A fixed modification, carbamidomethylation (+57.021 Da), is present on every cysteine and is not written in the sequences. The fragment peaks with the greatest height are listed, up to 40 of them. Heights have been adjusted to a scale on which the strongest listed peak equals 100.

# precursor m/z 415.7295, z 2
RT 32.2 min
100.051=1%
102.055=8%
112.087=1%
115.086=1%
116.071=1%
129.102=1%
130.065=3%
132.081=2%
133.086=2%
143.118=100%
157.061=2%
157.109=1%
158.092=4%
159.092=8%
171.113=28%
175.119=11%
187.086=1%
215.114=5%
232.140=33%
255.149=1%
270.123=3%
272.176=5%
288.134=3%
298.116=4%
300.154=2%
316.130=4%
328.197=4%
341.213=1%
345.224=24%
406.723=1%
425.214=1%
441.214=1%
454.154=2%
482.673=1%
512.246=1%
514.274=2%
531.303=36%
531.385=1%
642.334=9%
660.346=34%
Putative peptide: GLEWIGR, 99%
PTMs: none | Elemental formula: C38H59N11O10 | Calculated monoisotopic mass: 829.4446 Da | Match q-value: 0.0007 | Taxon: Salmo salar | Measured neutral mass: 829.444 Da
Matched peaks: 175.119 [y1], 232.140 [y2], 345.224 [y3], 531.303 [y4], 660.346 [y5], 171.113 [b2], 300.154 [b3], 157.109 [y1-18], 158.092 [y1-17], 215.114 [y2-17], 328.197 [y3-17], 514.274 [y4-17], 642.334 [y5-18], 143.118 [a2], 406.723 [prec-18^2+], 288.134 [internal-EW-28], 298.116 [internal-EW-18], 316.130 [internal-EW], 102.055 [imm E], 112.087 [imm R-17], 159.092 [imm W]

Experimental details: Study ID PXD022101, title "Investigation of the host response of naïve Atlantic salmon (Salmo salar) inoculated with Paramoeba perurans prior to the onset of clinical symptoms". Organism of origin: Salmo salar. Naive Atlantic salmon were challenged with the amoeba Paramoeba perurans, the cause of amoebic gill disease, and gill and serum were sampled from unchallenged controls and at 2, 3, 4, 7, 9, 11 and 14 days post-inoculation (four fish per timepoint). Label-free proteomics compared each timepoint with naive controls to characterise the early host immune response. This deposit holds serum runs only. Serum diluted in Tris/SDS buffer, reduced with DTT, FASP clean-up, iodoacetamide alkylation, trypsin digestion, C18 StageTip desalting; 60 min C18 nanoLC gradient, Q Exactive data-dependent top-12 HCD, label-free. enzyme=trypsin. The instrument in this experiment was Q Exactive; ions were fragmented by HCD.